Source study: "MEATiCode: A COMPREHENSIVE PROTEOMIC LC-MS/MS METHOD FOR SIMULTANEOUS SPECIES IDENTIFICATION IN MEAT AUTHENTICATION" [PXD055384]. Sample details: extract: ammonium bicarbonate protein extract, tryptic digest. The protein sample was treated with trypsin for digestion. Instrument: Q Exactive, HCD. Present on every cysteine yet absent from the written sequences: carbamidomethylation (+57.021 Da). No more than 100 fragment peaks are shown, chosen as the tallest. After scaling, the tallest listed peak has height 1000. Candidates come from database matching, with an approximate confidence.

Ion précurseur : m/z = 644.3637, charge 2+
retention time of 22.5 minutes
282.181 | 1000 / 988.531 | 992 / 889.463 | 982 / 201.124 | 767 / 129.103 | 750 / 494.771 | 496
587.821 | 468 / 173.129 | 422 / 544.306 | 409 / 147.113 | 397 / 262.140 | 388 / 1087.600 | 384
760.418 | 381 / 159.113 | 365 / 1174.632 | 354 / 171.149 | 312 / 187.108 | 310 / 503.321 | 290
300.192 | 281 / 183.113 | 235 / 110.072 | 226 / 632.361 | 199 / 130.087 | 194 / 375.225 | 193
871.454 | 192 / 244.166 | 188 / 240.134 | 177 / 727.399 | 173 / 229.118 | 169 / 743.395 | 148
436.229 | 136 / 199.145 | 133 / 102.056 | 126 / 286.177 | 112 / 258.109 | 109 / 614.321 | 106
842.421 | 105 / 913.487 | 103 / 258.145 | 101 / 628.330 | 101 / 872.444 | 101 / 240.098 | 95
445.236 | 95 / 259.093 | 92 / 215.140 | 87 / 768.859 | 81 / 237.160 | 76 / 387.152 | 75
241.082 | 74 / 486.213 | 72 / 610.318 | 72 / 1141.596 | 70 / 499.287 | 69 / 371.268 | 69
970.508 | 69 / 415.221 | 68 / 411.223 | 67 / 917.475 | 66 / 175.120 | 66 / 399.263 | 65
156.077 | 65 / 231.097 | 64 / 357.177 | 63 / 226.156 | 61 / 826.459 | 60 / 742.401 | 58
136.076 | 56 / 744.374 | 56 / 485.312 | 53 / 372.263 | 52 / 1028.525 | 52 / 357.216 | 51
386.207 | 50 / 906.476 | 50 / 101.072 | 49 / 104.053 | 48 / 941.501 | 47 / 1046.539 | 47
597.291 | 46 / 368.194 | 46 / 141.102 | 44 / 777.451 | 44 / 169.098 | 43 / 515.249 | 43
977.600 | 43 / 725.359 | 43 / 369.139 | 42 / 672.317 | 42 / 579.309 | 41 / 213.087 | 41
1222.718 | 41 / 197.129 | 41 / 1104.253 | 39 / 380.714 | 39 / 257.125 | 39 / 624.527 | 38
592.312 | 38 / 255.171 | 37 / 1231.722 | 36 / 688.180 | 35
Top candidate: ISVVEQEKIDK
Confidence: low, 60%
Runners-up: LSVVEQEKIDK [very low, 35%]
These differ only by I and L, which have the same mass.
Precursor neutral mass: 1286.713 Da
Labelled peaks, assuming the first: 147.113 -> y1, 262.140 -> y2, 375.225 -> y3, 503.321 -> y4, 632.361 -> y5, 760.418 -> y6, 380.714 -> y6^2+, 889.463 -> y7, 445.236 -> y7^2+, 988.531 -> y8, 494.771 -> y8^2+, 1087.600 -> y9, 544.306 -> y9^2+, 1174.632 -> y10, 587.821 -> y10^2+, 201.124 -> b2, 300.192 -> b3, 399.263 -> b4, 129.103 -> y1-H2O, 130.087 -> y1-NH3, 357.216 -> y3-H2O, 485.312 -> y4-H2O, 743.395 -> y6-NH3, 871.454 -> y7-H2O, 872.444 -> y7-NH3, 436.229 -> y7-H2O^2+, 579.309 -> y10-NH3^2+, 183.113 -> b2-H2O, 282.181 -> b3-H2O, 173.129 -> a2, 371.268 -> a4, 159.113 -> int. SV-CO, 169.098 -> int. SV-H2O, 171.149 -> int. VV-CO, 187.108 -> int. SV, 199.145 -> int. VV, 229.118 -> int. VE, 240.098 -> int. EQ-H2O, 240.134 -> int. EK-H2O, 258.109 -> int. EQ, 258.145 -> int. EK, 286.177 -> int. SVV, 357.177 -> int. VEQ, 368.194 -> int. QEK-H2O, 369.139 -> int. EQE-H2O, 386.207 -> int. QEK, 387.152 -> int. EQE, 415.221 -> int. SVVE, 499.287 -> int. QEKI, 515.249 -> int. EQEK, 101.072 -> imm Q, 102.056 -> imm E